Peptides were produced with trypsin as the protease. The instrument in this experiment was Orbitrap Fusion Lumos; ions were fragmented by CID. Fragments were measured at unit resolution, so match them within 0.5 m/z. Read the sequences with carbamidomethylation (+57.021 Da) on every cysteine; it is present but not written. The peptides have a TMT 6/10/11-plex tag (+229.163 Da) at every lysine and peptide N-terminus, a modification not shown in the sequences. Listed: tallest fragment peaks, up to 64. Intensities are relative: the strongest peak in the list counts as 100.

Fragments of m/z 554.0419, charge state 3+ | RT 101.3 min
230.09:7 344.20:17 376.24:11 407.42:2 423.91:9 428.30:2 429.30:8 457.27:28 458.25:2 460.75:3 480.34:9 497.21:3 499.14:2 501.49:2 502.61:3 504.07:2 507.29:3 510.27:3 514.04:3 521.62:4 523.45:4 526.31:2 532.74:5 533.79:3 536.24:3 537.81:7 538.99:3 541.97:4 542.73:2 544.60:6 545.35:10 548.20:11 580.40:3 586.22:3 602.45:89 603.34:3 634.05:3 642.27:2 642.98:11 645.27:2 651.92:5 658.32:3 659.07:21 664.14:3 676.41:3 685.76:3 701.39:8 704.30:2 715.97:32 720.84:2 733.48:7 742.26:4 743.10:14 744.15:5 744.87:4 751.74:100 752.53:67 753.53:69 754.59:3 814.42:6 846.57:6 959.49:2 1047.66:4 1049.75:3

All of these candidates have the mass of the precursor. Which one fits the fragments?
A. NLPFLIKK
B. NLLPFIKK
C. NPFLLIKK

Candidate A, NLPFLIKK. Matches (b and y ions) = 13 for A, 11 for B and 11 for C.

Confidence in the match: secure, 99%
Ions assigned:
- y_1+, 376.24
- y_2+, 733.48
- y_3+, 846.57
- y_3++, 423.91
- y_4++, 480.34
- y_6++, 602.45
- y_7++, 659.07
- b_1+, 344.20
- b_2+, 457.27
- b_4+, 701.39
- b_5+, 814.42
- b_7++, 642.98
- a_2+, 429.30
- a_3+, 526.31
- y_5-NH3++ or y_5-H2O++, 545.35
- parent-H2O+++, 548.20
- b_2+ isotope, 458.25